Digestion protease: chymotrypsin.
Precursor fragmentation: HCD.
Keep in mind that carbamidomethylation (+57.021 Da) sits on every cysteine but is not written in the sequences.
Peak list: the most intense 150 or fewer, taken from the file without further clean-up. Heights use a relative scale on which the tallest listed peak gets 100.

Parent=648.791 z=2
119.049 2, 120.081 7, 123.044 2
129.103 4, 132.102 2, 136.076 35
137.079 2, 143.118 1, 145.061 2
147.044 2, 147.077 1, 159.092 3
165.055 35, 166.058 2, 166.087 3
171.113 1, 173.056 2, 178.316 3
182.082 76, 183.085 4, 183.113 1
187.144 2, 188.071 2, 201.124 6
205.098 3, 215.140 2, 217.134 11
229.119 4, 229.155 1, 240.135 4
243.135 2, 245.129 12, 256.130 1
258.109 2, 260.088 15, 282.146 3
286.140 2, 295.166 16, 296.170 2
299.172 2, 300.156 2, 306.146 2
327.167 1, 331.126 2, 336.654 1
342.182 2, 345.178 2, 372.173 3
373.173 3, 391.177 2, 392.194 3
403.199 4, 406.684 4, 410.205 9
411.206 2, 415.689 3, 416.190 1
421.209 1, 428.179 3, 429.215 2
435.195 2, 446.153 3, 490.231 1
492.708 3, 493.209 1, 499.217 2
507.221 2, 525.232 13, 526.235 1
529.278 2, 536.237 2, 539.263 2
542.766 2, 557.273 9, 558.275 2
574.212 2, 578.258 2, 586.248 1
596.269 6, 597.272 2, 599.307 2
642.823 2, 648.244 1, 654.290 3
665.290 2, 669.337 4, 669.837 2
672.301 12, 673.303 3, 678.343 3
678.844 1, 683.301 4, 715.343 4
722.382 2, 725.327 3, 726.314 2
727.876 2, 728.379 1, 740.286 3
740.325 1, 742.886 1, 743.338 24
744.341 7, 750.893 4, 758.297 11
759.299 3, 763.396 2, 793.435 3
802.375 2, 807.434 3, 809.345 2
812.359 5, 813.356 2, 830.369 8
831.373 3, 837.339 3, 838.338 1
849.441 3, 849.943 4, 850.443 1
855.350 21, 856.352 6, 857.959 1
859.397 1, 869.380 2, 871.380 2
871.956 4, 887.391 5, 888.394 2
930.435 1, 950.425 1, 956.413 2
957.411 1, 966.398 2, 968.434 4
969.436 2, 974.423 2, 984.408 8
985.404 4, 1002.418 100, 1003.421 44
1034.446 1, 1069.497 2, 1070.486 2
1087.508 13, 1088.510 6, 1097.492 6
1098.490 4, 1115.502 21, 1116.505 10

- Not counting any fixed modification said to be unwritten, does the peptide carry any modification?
  Negative.

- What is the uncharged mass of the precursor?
  Mass (neutral) 1295.567 Da, computed as (m/z − 1.00728) × 2.

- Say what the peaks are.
  imm F at 120.08; imm Y at 136.08; imm Y iso1 at 137.08; internal-SG at 145.06; internal-GD at 173.06; y1 at 182.08; y1 iso1 at 183.09; internal-DL-CO at 201.12; a2 at 217.13; internal-DL at 229.12; b2 at 245.13; internal-SGD at 260.09; internal-PPS at 282.15; internal-GDL at 286.14; y2 at 295.17; y2 iso1 at 296.17; internal-SQD at 331.13; b3 at 342.18; internal-SGDL at 373.17; internal-PPSQ at 410.21; internal-PPSQ iso1 at 411.21; internal-PSQD at 428.18; b4 at 429.22; internal-PSQDA at 499.22; internal-PPSQD at 525.23; internal-PPSQD iso1 at 526.24; a5 at 529.28; y5-H2O at 536.24; b5-H2O at 539.26; b5 at 557.27; b5 iso1 at 558.28; internal-PSQDAS at 586.25; internal-PPSQDA at 596.27; internal-PPSQDA iso1 at 597.27; b6-H2O at 654.29; b6 at 672.30; b6 iso1 at 673.30; a7 at 715.34; b7-H2O at 725.33; b7-NH3 at 726.31; b7 at 743.34; b7 iso1 at 744.34; a8 at 802.38; b8-H2O at 812.36; b8-H2O iso1 at 813.36; b8 at 830.37; b8 iso1 at 831.37; a9 at 859.40; b9-H2O at 869.38; b9 at 887.39; b9 iso1 at 888.39; a10 at 974.42; b10-H2O at 984.41; b10-H2O iso1 at 985.40; b10 at 1002.42; b10 iso1 at 1003.42; y10-H2O at 1034.45; a11 at 1087.51; a11 iso1 at 1088.51; b11-H2O at 1097.49; b11-H2O iso1 at 1098.49; b11 at 1115.50; b11 iso1 at 1116.51

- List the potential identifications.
  FPPSQDASGDLY (very likely, 90%); alternatively PFPSQDASGDLY (long shot, 10%)
Two adjacent residues could be the other way round.

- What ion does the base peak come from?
  Ion b10 is the peak at m/z 1002.418: the first 10 residues (FPPSQDASGD), charge 1+.